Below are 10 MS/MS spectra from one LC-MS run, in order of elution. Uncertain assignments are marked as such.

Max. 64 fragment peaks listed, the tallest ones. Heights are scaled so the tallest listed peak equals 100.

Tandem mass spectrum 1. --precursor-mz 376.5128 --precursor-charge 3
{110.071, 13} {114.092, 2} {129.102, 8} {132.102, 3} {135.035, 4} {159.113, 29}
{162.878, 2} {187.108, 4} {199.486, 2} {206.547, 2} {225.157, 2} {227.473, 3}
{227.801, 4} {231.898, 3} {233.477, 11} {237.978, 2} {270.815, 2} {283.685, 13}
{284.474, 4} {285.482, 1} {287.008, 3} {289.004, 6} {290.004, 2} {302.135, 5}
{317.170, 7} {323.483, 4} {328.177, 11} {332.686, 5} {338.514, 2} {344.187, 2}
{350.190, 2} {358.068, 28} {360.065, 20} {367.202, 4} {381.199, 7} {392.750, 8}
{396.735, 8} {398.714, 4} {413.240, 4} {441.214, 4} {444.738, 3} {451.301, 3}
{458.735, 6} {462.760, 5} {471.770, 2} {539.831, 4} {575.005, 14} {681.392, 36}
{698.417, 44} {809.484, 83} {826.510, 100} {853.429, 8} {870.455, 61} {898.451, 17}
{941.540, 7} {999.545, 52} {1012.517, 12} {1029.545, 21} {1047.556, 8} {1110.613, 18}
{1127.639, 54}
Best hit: none found
Precursor neutral mass: 1126.517 Da

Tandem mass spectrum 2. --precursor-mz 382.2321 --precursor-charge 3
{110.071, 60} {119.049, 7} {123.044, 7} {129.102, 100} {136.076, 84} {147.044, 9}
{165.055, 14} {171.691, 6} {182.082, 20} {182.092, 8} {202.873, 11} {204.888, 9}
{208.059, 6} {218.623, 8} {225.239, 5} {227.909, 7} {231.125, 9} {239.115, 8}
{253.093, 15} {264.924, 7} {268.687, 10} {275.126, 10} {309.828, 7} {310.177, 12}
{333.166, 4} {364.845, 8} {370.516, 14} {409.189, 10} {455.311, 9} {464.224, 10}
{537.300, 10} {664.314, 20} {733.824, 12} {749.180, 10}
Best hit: not identified
Precursor neutral mass: 1143.674 Da

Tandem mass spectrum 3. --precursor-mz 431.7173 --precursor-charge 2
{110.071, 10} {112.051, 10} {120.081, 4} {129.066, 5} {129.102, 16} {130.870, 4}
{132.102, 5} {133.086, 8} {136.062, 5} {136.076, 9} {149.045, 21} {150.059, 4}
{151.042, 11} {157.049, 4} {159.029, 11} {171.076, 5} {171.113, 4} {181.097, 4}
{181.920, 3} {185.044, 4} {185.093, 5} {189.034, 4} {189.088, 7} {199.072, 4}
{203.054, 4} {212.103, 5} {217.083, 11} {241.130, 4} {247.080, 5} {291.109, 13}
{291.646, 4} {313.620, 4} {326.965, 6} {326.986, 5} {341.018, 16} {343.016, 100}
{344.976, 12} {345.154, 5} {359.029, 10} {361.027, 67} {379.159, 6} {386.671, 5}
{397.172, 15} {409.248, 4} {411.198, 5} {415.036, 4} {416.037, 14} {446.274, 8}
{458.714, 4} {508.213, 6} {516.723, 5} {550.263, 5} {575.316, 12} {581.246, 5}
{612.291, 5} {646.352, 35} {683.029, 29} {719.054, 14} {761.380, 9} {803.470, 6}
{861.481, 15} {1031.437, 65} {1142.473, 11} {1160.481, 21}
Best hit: TDAESRAL
Match confidence: fairly high
Modified residues: none
Chemical formula: C34H59N11O15
Monoisotopic mass: 861.4192 Da
Cleavages seen: 5 of 7
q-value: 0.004
From protein: Transcription factor EB (TFEB, P19484)
Precursor neutral mass: 861.420 Da
Interpreted peaks: 132.10 -> y1; 189.09 -> a2; 199.07 -> b2-H2O; 217.08 -> b2; 446.27 -> y4; 575.32 -> y5; 646.35 -> y6; 761.38 -> y7

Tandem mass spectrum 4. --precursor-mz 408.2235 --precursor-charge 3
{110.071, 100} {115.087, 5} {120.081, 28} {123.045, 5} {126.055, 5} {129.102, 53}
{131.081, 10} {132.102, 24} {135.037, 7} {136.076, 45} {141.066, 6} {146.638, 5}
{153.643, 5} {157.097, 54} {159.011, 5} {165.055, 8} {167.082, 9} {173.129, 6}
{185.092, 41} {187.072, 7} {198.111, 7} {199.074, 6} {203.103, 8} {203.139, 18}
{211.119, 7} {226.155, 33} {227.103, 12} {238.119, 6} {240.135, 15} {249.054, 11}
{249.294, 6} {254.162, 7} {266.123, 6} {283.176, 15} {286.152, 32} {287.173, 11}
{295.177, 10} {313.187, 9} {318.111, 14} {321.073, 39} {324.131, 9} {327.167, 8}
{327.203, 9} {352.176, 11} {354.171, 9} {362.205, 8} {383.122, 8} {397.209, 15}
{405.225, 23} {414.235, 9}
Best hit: no confident match
Precursor neutral mass: 1221.649 Da

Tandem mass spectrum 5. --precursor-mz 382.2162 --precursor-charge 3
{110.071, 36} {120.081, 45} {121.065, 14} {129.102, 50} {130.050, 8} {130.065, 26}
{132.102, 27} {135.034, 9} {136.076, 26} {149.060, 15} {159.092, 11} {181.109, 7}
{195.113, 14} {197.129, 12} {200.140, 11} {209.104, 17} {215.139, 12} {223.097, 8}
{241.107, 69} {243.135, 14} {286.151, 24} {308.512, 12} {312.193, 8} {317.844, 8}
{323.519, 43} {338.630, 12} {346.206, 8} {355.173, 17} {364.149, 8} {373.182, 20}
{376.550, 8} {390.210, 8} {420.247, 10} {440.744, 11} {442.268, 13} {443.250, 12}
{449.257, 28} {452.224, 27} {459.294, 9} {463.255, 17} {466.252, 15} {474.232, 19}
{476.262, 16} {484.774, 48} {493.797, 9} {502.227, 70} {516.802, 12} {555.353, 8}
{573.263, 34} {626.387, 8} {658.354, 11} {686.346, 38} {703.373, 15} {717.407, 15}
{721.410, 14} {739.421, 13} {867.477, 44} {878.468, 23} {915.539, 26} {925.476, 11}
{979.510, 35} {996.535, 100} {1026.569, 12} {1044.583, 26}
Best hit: RESEALKAQL
Match confidence: high
Modified residues: none
Chemical formula: C48H85N15O17
Monoisotopic mass: 1143.6248 Da
Cleavages seen: 6 of 9
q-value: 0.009
From protein: Envoplakin (EVPL, Q92817)
Precursor neutral mass: 1143.627 Da
Interpreted peaks: 132.10 -> y1; 243.14 -> y2-NH3; 286.15 -> b2; 355.17 -> b3-H2O; 373.18 -> b3; 442.27 -> y4-NH3; 459.29 -> y4; 474.23 -> a4; 502.23 -> b4; 555.35 -> y5-NH3; 573.26 -> b5; 626.39 -> y6-NH3; 658.35 -> a6; 686.35 -> b6; 867.48 -> b8-H2O

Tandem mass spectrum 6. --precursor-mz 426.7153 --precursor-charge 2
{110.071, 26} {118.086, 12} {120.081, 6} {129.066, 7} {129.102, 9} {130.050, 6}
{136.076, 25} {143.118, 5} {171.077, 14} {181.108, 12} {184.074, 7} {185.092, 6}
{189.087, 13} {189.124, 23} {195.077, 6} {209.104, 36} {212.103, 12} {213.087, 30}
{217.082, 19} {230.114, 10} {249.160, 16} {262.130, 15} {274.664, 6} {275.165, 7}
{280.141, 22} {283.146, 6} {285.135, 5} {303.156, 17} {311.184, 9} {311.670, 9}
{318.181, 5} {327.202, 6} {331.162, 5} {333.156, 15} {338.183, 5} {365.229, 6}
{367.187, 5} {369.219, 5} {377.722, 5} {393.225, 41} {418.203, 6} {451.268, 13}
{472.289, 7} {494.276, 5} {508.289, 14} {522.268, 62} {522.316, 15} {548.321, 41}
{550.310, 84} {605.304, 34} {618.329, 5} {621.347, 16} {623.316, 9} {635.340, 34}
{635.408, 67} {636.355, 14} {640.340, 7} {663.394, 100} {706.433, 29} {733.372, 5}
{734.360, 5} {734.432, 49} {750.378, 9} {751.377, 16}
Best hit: unidentified
Precursor neutral mass: 851.416 Da

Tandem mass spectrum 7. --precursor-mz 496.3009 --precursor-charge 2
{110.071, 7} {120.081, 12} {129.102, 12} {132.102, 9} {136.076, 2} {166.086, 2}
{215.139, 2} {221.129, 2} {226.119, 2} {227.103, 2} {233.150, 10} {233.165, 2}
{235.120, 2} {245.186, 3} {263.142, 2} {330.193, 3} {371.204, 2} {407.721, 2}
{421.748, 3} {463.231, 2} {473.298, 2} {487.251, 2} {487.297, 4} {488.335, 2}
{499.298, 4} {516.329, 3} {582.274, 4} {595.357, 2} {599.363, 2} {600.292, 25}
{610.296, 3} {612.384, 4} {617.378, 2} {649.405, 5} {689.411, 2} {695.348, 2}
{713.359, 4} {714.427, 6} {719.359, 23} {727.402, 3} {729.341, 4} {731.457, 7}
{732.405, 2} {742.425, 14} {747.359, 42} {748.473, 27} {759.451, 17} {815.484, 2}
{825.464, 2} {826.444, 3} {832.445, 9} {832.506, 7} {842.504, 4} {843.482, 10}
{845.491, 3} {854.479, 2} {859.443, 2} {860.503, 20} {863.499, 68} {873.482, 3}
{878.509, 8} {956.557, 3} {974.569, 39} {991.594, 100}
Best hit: KDVRIFTL
Match confidence: high
Modified residues: none
Chemical formula: C46H78N12O12
Monoisotopic mass: 990.5862 Da
Cleavages seen: 7 of 7
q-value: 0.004
From protein: Nucleoporin SEH1 (SEH1L, Q96EE3)
Precursor neutral mass: 990.587 Da
Interpreted peaks: 120.08 -> immonium F; 132.10 -> y1; 215.14 -> y2-H2O; 226.12 -> b2-H2O; 227.10 -> b2-NH3; 233.15 -> y2; 371.20 -> internal DVR; 421.75 -> b7-H2O 2+; 487.30 -> prec-H2O 2+; 499.30 -> b4; 516.33 -> internal VRIF; 595.36 -> b5-NH3; 612.38 -> b5; 649.41 -> y5; 731.46 -> a6; 742.43 -> b6-NH3; 748.47 -> y6; 759.45 -> b6; 832.51 -> a7; 845.49 -> y7-H2O; 860.50 -> b7; 863.50 -> y7; 991.59 -> prec

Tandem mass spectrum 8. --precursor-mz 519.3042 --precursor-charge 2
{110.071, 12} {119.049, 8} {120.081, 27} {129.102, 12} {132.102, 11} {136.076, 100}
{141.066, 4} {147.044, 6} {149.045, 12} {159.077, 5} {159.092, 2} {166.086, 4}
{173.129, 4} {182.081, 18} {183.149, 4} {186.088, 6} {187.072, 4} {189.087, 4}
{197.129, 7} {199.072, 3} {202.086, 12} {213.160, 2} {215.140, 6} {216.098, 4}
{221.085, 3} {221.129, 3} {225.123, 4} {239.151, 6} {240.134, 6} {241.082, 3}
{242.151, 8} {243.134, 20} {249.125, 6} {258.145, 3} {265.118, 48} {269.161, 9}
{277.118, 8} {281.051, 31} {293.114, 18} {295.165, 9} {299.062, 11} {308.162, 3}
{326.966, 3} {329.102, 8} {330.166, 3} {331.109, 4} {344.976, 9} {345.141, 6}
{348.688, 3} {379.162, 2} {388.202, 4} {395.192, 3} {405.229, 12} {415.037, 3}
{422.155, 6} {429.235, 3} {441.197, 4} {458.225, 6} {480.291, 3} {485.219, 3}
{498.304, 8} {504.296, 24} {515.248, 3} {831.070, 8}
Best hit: unidentified
Precursor neutral mass: 1036.594 Da

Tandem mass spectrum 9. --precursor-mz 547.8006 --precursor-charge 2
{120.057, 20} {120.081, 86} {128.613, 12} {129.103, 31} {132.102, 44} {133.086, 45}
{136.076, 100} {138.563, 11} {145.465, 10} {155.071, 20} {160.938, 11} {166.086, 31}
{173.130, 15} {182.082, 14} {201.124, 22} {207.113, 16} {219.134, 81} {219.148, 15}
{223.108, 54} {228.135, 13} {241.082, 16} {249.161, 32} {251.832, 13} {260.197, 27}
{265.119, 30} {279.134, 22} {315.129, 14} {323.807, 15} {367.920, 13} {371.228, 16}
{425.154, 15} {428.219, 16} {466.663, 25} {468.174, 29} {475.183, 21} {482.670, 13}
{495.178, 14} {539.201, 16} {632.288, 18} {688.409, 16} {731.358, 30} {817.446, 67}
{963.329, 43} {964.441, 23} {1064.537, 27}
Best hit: no reliable match
Precursor neutral mass: 1093.587 Da

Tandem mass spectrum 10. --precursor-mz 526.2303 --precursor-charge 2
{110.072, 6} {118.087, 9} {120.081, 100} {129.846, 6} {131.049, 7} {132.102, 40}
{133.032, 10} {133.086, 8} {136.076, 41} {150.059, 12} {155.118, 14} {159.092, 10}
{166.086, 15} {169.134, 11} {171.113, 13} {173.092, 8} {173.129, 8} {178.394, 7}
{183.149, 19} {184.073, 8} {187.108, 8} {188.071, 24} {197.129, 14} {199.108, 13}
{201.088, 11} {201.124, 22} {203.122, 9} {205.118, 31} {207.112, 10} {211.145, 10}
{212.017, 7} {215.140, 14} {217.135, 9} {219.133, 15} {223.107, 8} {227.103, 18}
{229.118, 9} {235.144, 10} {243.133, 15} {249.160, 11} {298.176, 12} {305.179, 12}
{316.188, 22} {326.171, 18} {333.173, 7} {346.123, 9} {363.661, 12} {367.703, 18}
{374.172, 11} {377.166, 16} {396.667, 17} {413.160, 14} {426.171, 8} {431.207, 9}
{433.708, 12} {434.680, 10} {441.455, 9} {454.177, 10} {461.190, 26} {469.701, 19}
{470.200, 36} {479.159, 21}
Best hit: unknown
Precursor neutral mass: 1050.446 Da

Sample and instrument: Biological source: Homo sapiens. Sample conditions: material: primary tumor tissue (large intestine); clinical group: colorectal adenocarcinoma; extract: HLA class I peptides (W6/32 immunoprecipitation). Prep note: protease digestion skipped. Acquired on Orbitrap Ascend.